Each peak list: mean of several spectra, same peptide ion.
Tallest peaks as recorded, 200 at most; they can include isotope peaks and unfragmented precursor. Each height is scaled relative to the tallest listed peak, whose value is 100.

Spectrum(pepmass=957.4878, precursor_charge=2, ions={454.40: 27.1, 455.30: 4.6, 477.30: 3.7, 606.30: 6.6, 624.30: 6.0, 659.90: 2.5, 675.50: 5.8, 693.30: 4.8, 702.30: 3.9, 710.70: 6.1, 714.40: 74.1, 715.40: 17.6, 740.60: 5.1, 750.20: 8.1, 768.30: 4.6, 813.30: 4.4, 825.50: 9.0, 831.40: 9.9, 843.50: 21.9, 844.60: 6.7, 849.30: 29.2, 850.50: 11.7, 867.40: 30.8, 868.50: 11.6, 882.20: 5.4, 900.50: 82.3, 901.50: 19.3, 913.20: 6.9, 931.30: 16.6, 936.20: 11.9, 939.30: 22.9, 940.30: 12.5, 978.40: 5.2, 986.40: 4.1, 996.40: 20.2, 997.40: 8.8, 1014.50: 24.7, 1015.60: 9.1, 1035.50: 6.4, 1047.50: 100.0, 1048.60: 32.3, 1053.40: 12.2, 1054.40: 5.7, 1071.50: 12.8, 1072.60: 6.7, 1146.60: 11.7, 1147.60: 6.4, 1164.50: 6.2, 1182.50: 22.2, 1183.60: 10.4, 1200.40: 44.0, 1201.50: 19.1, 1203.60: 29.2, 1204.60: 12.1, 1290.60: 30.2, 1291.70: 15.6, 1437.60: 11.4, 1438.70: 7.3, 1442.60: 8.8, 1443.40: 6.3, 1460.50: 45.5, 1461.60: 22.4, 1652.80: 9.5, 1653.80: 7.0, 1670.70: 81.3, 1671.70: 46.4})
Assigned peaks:
454.40  y_4
455.30  y_4 M+1
477.30  b_4
606.30  b_5-H2O
624.30  b_5
693.30  b_6-H2O
714.40  y_6
715.40  y_6 M+1
750.20  b_7-H2O
768.30  b_7
825.50  y_7-H2O
843.50  y_7
844.60  y_7 M+1
849.30  b_8-H2O
867.40  b_8
868.50  b_8 M+1
900.50  y_8
901.50  y_8 M+1
986.40  a_9
996.40  b_9-H2O
997.40  b_9-H2O M+1
1014.50  b_9
1015.60  b_9 M+1
1047.50  y_9
1048.60  y_9 M+1
1053.40  b_10-H2O
1054.40  b_10-H2O M+1
1071.50  b_10
1072.60  b_10 M+1
1146.60  y_10
1147.60  y_10 M+1
1182.50  b_11-H2O
1183.60  b_11-H2O M+1
1200.40  b_11
1201.50  b_11 M+1
1203.60  y_11
1204.60  y_11 M+1
1290.60  y_12
1291.70  y_12 M+1
1437.60  y_13
1438.70  y_13 M+1
1442.60  b_13-H2O
1443.40  b_13-H2O M+1
1460.50  b_13
1461.60  b_13 M+1
1652.80  b_15-H2O
1670.70  b_15
1671.70  b_15 M+1
Candidate: TLDFFSGVFGEPYPLPK (confidence 99%)
Theoretical neutral mass: 1912.9611 Da | Explained intensity: 87% | Backbone bonds with an ion: 10 of 16 | From protein: Aminopeptidase 1 (ape1, Q9USX1) | Position in protein: 253-269 | Organism: Schizosaccharomyces pombe

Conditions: The sample comes from Schizosaccharomyces pombe. Ions fragmented via CID. MS2 resolution: low (0.5 m/z tolerance).